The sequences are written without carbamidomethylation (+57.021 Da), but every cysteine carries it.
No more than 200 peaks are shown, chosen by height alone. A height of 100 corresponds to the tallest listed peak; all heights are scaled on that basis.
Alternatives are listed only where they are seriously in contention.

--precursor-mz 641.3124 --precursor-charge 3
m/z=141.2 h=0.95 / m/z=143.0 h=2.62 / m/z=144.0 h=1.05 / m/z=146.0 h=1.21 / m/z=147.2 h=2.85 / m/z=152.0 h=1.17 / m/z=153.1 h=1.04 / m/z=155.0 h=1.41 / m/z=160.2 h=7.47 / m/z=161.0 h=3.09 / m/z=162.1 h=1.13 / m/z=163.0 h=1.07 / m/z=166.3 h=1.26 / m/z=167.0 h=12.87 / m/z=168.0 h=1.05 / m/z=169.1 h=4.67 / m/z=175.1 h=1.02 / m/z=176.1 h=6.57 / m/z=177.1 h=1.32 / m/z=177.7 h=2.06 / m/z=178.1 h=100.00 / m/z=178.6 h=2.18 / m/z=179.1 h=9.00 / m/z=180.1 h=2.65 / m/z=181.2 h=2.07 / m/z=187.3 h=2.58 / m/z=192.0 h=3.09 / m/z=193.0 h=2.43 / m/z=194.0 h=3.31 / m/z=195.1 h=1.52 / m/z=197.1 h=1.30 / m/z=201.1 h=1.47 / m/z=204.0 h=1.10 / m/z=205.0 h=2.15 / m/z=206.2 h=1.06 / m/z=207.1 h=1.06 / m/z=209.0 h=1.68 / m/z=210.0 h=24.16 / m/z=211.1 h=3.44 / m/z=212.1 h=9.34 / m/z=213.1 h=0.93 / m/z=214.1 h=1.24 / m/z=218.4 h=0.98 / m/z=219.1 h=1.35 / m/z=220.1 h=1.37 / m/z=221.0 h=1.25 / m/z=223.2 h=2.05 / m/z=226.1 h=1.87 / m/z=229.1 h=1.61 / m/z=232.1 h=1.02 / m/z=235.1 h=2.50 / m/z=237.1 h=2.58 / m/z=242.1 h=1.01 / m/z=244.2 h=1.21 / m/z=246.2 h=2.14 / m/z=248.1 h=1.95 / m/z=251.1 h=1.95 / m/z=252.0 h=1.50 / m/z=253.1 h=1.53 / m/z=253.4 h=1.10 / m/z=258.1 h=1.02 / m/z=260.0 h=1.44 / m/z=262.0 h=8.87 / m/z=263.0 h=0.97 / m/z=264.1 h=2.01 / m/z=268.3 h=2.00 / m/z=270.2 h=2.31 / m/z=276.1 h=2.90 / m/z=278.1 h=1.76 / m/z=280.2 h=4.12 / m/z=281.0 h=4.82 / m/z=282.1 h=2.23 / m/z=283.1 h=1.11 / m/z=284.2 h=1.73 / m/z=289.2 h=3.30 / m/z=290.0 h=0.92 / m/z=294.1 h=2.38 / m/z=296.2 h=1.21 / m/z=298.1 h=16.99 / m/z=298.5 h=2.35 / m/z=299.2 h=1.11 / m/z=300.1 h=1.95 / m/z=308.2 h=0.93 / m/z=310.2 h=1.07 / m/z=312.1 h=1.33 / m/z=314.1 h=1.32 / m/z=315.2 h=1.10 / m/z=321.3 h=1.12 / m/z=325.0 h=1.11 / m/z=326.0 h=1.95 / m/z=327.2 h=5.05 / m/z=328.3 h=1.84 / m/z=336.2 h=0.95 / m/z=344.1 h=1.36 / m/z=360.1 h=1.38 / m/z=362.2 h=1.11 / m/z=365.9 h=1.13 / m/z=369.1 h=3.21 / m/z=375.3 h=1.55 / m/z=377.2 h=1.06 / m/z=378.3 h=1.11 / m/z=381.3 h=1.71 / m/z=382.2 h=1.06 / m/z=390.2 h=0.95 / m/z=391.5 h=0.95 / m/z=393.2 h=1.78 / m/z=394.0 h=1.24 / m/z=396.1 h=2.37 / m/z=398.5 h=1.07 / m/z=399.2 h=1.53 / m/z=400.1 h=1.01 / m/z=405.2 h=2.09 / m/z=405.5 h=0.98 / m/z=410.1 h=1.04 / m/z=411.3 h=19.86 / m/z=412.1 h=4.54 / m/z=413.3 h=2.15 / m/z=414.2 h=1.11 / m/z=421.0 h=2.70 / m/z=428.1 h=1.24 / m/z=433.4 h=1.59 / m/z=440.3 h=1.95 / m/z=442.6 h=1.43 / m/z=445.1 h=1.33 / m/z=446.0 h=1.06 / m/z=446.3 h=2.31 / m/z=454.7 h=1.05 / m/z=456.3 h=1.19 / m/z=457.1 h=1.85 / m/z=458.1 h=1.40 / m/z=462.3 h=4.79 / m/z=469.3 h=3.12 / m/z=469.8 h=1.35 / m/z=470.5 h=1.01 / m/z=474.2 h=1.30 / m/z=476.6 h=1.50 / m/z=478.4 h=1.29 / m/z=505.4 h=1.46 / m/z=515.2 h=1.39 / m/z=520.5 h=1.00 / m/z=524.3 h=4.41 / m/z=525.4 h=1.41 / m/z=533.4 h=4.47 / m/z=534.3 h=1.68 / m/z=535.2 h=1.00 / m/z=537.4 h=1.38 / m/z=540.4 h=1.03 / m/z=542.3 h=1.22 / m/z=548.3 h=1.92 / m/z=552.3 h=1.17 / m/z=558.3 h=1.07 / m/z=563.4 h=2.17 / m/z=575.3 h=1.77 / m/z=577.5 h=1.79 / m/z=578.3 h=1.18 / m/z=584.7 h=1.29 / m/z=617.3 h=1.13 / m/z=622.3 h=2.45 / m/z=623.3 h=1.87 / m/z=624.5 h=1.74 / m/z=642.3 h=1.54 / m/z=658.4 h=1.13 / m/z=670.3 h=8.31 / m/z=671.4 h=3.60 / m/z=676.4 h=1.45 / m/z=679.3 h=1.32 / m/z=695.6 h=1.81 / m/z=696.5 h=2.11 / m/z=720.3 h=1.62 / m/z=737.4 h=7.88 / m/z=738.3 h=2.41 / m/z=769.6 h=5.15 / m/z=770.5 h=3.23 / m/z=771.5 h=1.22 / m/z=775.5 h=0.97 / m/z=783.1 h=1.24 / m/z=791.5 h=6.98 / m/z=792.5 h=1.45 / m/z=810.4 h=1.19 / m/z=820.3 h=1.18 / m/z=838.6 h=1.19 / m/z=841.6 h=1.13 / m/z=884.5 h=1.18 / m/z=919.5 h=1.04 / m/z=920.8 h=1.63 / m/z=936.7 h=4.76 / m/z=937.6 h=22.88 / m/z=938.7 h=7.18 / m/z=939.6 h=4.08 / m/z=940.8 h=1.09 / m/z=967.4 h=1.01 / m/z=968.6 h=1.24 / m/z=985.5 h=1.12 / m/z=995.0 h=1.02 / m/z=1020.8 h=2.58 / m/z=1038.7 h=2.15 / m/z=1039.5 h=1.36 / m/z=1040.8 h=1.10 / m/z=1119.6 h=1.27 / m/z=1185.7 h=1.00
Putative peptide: CHLPNDFTPAVHASLDK - 99%
PTMs: only the fixed ones | Monoisotopic mass: 1920.9152 Da | Explained intensity: 24% | Backbone bonds with an ion: 13 of 16 | Observed mass: 1920.915 Da | Cleavage: one end was not made by the enzyme | Order taken from the database: C1-H2, P4-N5, S14-L15
Peak assignments:
147.2: y(1)+
262.0: y(2)+
270.2: a(2)+
280.2: b(2)-H2O+
298.1: b(2)+
411.3: b(3)+
412.1: b(3)+ isotope
421.0: y(8)++
462.3: y(4)+
469.3: y(9)++
533.4: y(5)+
534.3: y(5)+ isotope
622.3: b(5)+
670.3: y(6)+
671.4: y(6)+ isotope
737.4: b(6)+
738.3: b(6)+ isotope
769.6: y(7)+
770.5: y(7)+ isotope
937.6: y(9)+
938.7: y(9)+ isotope
1038.7: y(10)+

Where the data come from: Proteins were digested with trypsin. Ion dissociation was performed by HCD. Fragment tolerance: 0.5 m/z.